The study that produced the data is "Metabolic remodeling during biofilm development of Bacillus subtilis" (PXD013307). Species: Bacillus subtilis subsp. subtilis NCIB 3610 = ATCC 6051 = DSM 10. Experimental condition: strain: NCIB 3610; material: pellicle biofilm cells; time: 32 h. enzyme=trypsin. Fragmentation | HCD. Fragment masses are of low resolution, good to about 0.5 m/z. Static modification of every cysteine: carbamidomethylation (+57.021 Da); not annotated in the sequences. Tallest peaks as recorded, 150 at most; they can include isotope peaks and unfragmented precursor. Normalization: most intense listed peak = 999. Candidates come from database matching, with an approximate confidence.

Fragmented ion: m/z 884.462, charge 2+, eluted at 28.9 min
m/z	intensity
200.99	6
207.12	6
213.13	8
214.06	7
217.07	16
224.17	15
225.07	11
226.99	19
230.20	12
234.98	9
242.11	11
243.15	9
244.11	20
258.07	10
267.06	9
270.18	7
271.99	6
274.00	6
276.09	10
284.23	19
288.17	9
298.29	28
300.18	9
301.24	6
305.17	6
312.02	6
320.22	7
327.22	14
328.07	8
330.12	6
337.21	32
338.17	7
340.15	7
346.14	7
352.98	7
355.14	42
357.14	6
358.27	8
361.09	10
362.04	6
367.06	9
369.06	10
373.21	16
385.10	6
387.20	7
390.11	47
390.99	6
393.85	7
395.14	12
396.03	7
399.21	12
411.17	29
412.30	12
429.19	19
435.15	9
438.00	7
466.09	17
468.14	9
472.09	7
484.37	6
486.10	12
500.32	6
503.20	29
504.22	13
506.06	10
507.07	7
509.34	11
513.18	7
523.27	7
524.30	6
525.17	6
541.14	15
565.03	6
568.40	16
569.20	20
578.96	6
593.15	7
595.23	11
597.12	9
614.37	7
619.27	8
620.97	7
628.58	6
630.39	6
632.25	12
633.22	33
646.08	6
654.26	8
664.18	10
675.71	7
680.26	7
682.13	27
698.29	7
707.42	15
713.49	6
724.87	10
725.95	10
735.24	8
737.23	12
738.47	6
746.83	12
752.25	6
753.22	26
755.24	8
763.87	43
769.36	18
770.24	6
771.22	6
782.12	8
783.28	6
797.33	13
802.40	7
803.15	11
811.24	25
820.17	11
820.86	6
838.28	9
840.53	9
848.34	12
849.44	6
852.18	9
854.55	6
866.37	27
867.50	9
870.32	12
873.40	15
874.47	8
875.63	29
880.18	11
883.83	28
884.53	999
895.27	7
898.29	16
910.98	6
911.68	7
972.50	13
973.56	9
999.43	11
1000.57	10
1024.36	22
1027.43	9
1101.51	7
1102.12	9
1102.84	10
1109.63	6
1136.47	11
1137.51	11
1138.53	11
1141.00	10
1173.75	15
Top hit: KLLGESLEEHEINEK - 0.99
Intensity explained: 16%; Bond coverage: 10 of 14; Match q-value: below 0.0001; Protein's organism: Bacillus subtilis; Observed mass: 1766.909 Da; Order not fixed by the main ion series: K1-L2, G4-E5, S6-L7, E14-K15
Matched peaks: 276.09 y2, 390.11 y3, 503.20 y4, 632.25 y5, 769.36 y6, 898.29 y7, 1027.43 y8, 707.42 y12^2, 763.87 y13^2, 242.11 b2, 355.14 b3, 541.14 b5, 870.32 b8, 999.43 b9, 1136.47 b10, 224.17 b2-18, 337.21 b3-18, 395.14 b4-17, 523.27 b5-18, 327.22 a3, 875.63 parent-18^2, 390.99 y3 13C, 504.22 y4 13C, 770.24 y6 13C